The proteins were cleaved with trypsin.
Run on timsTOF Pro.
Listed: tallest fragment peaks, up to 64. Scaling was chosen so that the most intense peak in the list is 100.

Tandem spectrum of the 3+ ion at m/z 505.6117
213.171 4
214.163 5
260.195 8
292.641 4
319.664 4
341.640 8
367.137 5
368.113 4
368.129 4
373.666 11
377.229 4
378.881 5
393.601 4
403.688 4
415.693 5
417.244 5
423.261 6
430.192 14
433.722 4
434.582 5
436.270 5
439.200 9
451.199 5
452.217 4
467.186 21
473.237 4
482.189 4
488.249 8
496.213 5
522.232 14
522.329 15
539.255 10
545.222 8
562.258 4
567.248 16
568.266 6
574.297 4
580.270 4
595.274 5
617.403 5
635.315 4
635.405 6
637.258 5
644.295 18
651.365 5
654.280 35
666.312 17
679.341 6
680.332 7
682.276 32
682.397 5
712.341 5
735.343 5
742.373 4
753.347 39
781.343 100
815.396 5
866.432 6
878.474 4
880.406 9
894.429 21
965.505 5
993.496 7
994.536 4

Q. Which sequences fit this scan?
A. VDAKDDHVIVYLK - 99%

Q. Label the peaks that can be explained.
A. y2 260.195 | y3 423.261 | DAKD internal 430.192 | y7++ 436.270 | DDHV internal 467.186 | b9-H2O++ 488.249 | KDDH internal 496.213 | y4 522.329 | y5 635.405 | b6 644.295 | a7 753.347 | b7 781.343 | b8 880.406 | a9 965.505 | b9 993.496

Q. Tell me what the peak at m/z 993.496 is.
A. m/z 993.496 is labelled b9, which refers to the first 9 residues (VDAKDDHVI), charge 1+.